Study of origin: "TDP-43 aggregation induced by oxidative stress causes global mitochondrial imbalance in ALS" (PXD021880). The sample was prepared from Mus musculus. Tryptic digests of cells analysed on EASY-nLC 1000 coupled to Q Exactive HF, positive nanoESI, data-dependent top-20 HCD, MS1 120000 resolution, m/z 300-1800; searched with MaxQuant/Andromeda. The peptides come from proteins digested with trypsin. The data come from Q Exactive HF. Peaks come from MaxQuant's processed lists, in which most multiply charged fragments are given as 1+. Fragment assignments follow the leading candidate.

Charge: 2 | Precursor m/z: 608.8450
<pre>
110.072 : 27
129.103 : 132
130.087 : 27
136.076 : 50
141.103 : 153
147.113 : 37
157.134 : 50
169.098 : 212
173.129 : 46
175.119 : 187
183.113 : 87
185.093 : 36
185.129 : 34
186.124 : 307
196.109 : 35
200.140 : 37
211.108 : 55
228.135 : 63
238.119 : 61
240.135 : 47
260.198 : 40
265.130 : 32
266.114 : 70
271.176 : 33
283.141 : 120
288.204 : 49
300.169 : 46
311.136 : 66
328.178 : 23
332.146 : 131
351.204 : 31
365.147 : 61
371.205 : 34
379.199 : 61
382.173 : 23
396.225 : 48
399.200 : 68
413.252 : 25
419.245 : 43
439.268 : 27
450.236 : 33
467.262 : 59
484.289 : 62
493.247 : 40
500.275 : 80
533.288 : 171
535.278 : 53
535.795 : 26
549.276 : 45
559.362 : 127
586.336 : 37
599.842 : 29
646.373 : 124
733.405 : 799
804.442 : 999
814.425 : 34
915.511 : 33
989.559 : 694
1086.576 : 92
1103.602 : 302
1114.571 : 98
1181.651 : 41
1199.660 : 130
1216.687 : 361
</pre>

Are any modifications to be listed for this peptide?
Yes, namely carbamidomethylation on K3.

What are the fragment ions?
- 175.12: y1
- 200.14: a2
- 211.11: b2-NH3
- 228.14: b2
- 271.18: y2-NH3
- 288.20: y2
- 300.17: internal NK(cam)
- 371.21: internal NK(cam)A
- 396.23: b3-NH3
- 413.25: b3
- 419.25: y3
- 467.26: b4-NH3
- 484.29: b4
- 533.29: y4
- 599.84: prec-H2O++
- 646.37: y5
- 733.41: y6
- 804.44: y7
- 989.56: y8
- 1086.58: y9-NH3
- 1103.60: y9
- 1216.69: prec

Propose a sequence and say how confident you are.
1. LNK(cam)ASINMLR - 90%

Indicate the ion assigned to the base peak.
The peak at m/z 804.442 is the ion y7, which here means the last 7 residues (ASINMLR), charge 1+.